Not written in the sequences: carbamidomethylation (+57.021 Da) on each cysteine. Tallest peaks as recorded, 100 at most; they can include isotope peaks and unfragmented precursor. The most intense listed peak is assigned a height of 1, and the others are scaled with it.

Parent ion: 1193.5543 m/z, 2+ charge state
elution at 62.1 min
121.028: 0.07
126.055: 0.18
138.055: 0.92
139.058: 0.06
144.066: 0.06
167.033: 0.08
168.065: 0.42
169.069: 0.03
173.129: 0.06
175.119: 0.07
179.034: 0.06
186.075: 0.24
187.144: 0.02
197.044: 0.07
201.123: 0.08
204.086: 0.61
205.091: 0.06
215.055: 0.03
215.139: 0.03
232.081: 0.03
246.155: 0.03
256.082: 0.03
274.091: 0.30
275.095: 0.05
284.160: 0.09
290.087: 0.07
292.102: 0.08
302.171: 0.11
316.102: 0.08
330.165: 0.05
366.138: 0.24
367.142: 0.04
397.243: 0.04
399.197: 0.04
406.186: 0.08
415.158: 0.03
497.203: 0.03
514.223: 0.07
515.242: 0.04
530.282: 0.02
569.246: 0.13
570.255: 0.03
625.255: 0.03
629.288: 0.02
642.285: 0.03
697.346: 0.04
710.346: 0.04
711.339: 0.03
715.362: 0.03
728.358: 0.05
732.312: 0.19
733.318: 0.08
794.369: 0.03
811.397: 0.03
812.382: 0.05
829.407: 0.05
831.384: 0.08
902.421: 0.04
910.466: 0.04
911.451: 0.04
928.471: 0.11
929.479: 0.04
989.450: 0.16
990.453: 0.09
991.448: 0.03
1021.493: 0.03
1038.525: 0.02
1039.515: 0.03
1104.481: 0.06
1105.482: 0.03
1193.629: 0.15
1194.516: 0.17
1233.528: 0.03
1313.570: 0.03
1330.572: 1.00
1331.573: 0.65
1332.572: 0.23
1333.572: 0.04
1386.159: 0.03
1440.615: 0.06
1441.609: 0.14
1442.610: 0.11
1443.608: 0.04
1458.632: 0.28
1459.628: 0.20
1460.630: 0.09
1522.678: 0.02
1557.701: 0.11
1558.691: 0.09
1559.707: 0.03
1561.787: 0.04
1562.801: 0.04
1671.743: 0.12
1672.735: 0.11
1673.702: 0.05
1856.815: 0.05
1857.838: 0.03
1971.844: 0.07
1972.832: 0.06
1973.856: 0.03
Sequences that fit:
* TVTLN[Deamidated]GQNVQPEDSAVYYCAR, secure
Modifications: deamidation on N5; Elemental formula: C101H156N28O37S; Monoisotopic mass: 2385.0907 Da; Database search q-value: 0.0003; Observed mass: 2385.094 Da; Order not fixed by the main ion series: T1-V2, G6-Q7
What each peak is:
175.119  y1
246.155  y2
406.186  y3
569.246  y4
732.312  y5
831.384  y6
902.421  y7
989.450  y8
1104.481  y9
1233.528  y10
1330.572  y11
1458.632  y12
1557.701  y13
1671.743  y14
1856.815  y16
1971.844  y17
201.123  b2
302.171  b3
530.282  b5
715.362  b7
829.407  b8
928.471  b9
1440.615  y12-H2O
1441.609  y12-NH3
284.160  b3-H2O
397.243  b4-H2O
697.346  b7-H2O
811.397  b8-H2O
812.382  b8-NH3
910.466  b9-H2O
911.451  b9-NH3
1038.525  b10-H2O
173.129  a2
187.144  int(TL-CO)
215.139  int(TL)
330.165  int(TLN[Deamidated])
399.197  int(GQNV)
415.158  int(N[Deamidated]GQN)
733.318  y5 13C
929.479  b9 13C
990.453  y8 13C
991.448  y8 13C2
1105.482  y9 13C
1331.573  y11 13C
1332.572  y11 13C2
1333.572  y11 13C3
1442.610  y12-NH3 13C
1443.608  y12-NH3 13C2
1459.628  y12 13C
1460.630  y12 13C2
1558.691  y13 13C
1559.707  y13 13C2
1672.735  y14 13C
1972.832  y17 13C

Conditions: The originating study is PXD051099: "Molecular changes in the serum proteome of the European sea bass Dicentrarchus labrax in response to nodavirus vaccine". Species: Dicentrarchus labrax. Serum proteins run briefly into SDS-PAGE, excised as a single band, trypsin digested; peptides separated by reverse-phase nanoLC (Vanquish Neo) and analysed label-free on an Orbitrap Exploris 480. Digest: trypsin. MS used: Orbitrap Exploris 480.